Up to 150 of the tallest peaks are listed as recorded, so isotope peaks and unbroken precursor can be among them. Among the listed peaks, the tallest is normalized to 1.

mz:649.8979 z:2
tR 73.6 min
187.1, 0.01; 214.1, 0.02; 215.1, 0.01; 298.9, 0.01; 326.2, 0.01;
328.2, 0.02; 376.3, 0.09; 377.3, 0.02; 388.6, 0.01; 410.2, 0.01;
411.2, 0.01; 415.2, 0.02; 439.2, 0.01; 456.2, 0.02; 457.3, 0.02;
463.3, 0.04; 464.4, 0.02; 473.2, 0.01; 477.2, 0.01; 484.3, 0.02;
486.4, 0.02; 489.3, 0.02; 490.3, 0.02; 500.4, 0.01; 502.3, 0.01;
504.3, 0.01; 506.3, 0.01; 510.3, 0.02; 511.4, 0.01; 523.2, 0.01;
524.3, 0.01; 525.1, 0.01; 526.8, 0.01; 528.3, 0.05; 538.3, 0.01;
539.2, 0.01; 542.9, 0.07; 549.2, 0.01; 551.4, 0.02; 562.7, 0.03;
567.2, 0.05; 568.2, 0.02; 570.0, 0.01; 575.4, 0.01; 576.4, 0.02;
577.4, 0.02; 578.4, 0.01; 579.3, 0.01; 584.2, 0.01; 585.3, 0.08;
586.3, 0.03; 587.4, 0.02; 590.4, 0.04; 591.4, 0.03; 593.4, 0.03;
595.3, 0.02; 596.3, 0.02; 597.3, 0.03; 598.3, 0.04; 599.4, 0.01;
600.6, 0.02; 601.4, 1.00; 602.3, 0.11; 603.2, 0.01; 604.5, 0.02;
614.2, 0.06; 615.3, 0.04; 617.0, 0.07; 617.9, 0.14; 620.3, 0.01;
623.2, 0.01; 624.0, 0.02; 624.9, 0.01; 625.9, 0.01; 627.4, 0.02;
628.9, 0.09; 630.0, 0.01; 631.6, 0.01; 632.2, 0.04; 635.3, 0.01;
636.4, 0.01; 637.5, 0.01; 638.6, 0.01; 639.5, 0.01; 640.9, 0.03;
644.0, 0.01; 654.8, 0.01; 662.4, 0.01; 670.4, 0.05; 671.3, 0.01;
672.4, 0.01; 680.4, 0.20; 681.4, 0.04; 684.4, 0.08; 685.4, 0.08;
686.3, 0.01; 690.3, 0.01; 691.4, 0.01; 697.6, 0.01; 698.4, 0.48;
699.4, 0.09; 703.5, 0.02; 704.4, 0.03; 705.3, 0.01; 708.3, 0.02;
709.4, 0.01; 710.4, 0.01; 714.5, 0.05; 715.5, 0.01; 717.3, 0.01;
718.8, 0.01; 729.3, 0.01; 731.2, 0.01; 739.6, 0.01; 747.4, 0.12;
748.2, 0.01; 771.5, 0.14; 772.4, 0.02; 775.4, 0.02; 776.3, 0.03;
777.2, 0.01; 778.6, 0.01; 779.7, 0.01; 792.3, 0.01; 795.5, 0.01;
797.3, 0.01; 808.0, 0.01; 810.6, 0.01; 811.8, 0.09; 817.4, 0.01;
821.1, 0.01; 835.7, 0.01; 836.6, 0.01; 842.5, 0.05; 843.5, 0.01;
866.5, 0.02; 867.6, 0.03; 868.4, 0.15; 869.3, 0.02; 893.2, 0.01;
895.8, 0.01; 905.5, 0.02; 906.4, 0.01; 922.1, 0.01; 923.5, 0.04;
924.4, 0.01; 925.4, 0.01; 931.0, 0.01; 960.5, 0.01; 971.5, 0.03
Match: TLIEAGLPQK(+229.16)
Match confidence: 0.99
PTMs: a TMT 6/10/11-plex tag on K10
Share of listed intensity explained: 52%
Bonds covered: 7 of 9
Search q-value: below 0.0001
Taxon: Homo sapiens
Precursor neutral mass: 1297.781 Da
Stretches of unproven order: T1-L2, P8-Q9
Annotation:
y1	376.3
y1 iso1	377.3
b4	457.3
b5	528.3
y8++	542.9
b6-H2O	567.2
b6-H2O iso1	568.2
b6	585.3
b6 iso1	586.3
y3	601.4
y3 iso1	602.3
prec-H2O++	640.9
b7-H2O	680.4
b7-H2O iso1	681.4
b7	698.4
b7 iso1	699.4
y4	714.5
y4 iso1	715.5
y5	771.5
y5 iso1	772.4
y6	842.5
y6 iso1	843.5
b9-H2O	905.5
b9	923.5
b9 iso1	924.4
y7	971.5

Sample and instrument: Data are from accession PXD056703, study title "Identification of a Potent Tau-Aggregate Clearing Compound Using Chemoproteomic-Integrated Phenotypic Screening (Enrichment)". The sample comes from Homo sapiens. The sample: strain: SH-SY5Y; material: cell lysate; extract: streptavidin enrichment of probe-labelled proteins. Protease used: trypsin. Instrument: Orbitrap Fusion Lumos; fragmentation: CID. Fragment masses are of low resolution, good to about 0.5 m/z.